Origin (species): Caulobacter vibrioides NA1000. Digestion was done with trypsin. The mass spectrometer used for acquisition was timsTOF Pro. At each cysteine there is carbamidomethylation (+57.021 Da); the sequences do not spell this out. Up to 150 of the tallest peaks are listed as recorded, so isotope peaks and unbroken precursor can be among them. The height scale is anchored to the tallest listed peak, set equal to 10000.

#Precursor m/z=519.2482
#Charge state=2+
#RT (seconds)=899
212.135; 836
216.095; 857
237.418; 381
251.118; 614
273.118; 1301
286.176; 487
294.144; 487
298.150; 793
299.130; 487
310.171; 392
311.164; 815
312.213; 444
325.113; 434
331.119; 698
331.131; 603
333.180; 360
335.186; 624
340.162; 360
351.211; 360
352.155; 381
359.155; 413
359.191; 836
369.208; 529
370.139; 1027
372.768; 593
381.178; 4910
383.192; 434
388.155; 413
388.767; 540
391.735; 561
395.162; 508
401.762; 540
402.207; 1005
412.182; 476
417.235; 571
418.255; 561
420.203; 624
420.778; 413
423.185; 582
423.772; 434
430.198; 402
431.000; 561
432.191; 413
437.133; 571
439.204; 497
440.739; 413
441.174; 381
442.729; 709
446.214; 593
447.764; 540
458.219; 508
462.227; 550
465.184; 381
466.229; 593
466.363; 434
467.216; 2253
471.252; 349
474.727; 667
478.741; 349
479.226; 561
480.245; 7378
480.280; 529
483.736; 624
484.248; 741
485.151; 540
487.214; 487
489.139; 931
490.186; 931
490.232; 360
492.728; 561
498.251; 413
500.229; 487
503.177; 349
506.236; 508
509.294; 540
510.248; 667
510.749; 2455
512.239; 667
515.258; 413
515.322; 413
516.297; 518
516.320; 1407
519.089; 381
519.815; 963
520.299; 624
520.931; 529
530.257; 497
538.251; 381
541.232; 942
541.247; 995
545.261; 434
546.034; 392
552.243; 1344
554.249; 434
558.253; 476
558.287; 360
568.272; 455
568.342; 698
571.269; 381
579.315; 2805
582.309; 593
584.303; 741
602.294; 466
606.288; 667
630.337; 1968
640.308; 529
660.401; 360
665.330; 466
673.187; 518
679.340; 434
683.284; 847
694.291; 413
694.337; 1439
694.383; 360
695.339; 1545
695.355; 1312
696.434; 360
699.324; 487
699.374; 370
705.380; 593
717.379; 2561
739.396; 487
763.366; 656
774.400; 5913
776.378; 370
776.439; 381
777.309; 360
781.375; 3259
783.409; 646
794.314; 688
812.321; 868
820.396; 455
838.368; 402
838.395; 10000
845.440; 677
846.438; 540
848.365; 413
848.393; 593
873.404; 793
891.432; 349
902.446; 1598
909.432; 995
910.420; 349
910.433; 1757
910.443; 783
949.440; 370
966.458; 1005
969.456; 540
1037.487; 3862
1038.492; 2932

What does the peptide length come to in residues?
The peptide is 11 residues long.

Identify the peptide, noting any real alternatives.
- AGAGSDVVSM[Oxidation]K (very strong)

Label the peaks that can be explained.
- 838.395: y8
- 480.245: y4
- 774.400: y8-CH4SO
- 381.178: y3
- 1037.487: prec
- 781.375: y7
- 1038.492: prec iso1
- 579.315: y5
- 717.379: y7-CH4SO
- 694.337: y6
- 273.118: internal GAGS
- 966.458: y10
- 909.432: y9
- 910.443: y9 iso1
- 474.727: y10-H2O²⁺
- 510.248: prec-H2O²⁺
- 763.366: y7-H2O
- 483.736: y10²⁺
- 446.214: y9-H2O²⁺
- 530.257: a7
- 286.176: internal VVS
- 294.144: y2
- 558.253: b7
- 820.396: y8-H2O
- 359.155: internal GSDV
- 441.174: b6-H2O
- 949.440: y10-NH3
- 891.432: y9-H2O

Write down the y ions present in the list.
y2, y3, y4, y5, y6, y7, y8, y9 and y10.